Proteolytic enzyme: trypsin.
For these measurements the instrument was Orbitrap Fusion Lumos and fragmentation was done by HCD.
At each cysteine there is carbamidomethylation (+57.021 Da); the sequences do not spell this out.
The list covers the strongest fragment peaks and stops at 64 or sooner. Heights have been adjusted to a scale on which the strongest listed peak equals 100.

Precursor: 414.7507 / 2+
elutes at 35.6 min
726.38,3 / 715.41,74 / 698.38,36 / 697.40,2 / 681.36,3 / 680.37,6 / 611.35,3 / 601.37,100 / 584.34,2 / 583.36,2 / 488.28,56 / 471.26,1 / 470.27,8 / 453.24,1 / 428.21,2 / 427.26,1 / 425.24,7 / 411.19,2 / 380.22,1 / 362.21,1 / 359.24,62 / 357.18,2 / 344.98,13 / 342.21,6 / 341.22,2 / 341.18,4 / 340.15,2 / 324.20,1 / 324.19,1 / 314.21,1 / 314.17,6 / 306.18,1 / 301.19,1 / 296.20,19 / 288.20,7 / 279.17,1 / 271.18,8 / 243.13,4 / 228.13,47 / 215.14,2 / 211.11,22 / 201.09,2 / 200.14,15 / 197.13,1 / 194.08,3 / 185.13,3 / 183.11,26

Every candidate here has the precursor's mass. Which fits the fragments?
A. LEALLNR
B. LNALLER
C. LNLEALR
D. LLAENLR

LNLEALR, listed as C. Ion types: b and y; matched: 4 for A, 4 for B, 8 for C and 3 for D.

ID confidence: near certain
Ions assigned: int AL at 185.13; a2 at 200.14; int EA at 201.09; b2-NH3 at 211.11; int LE-CO at 215.14; b2 at 228.13; int LE at 243.13; y2-NH3 at 271.18; y2 at 288.20; y5++ at 301.19; int LEA at 314.17; b3-NH3 at 324.19; b3 at 341.22; y3-NH3 at 342.21; int NLE at 357.18; y3 at 359.24; int LEAL at 427.26; int NLEA at 428.21; b4-NH3 at 453.24; y4-H2O at 470.27; y4-NH3 at 471.26; y4 at 488.28; y5-H2O at 583.36; y5-NH3 at 584.34; y5 at 601.37; y6-H2O at 697.40; y6-NH3 at 698.38; y6 at 715.41